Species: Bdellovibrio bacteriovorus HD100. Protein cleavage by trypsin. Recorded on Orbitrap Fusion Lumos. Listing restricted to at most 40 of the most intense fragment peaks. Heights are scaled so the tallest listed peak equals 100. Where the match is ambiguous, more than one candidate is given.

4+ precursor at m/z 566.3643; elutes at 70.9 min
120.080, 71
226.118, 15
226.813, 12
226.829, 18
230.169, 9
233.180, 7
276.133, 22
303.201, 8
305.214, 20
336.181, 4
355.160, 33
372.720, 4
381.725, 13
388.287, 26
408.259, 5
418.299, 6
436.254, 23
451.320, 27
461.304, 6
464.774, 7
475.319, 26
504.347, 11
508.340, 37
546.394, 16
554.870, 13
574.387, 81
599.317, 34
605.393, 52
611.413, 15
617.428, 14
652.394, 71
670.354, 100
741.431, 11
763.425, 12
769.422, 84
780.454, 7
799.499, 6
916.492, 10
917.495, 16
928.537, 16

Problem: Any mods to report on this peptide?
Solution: Yes: a TMTpro tag on the N-terminus, a TMTpro tag on K10 and a TMTpro tag on K13.

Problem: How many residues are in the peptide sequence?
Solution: 13 residues long.

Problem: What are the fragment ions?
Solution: 451.32: y1; 508.34: y2; 605.39: y3; 303.20: y3++; 554.87: y5++; 611.41: y6++; 418.30: b1; 475.32: b2; 574.39: b3; 799.50: b5; 928.54: b6; 546.39: a3; 355.16: int PQE; 617.43: int IAK[+304.2071]; 305.21: whole tag

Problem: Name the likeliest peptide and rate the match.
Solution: [+304.2071]-IGVPQEIIAK[+304.2071]PGK[+304.2071]
How sure: almost certain, 99%
Looks chimeric with: [+304.2071]-MYAVFQSGGK[+304.2071] (3+), giving 599.32: b2; 652.39: y4; 670.35: b3; 769.42: b4; 780.45: y5; 916.49: b5